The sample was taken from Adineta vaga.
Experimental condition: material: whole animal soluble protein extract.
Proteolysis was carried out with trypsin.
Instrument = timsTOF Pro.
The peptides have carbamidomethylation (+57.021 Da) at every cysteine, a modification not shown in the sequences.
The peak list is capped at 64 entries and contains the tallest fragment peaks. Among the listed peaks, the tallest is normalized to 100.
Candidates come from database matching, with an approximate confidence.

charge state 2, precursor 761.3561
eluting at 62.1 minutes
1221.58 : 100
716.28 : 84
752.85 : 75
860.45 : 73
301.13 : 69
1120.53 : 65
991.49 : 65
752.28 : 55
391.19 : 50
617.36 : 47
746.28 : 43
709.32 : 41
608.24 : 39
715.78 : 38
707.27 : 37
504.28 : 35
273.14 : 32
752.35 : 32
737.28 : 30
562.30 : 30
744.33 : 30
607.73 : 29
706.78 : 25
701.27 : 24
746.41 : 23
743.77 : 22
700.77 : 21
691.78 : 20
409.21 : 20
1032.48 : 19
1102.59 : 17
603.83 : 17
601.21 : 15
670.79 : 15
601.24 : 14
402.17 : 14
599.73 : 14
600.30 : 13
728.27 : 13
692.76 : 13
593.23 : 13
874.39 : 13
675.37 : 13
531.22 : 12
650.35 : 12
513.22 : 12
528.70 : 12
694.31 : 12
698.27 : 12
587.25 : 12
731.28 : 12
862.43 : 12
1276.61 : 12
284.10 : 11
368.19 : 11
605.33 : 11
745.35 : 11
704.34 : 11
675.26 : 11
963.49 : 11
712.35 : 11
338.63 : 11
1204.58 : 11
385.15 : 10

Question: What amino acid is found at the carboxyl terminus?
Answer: R = arginine.

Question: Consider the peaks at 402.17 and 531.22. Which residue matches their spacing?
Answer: The spacing of 129.05 matches glutamate (E), whose residue mass is 129.04.

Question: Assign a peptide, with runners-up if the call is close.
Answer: {"NWTEMNELISER": 0.99}

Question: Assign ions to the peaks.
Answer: 391.19 is y3, 504.28 is y4, 617.36 is y5, 746.41 is y6, 860.45 is y7, 991.49 is y8, 1120.53 is y9, 1221.58 is y10, 704.34 is y11++, 301.13 is b2, 402.17 is b3, 531.22 is b4, 284.10 is b2-NH3, 385.15 is b3-NH3, 513.22 is b4-H2O, 273.14 is a2, 752.35 is parent-H2O++, 752.85 is parent-NH3++

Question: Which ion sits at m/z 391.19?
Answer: What appears at m/z 391.19 is y3, namely the last 3 residues (SER), charge 1+.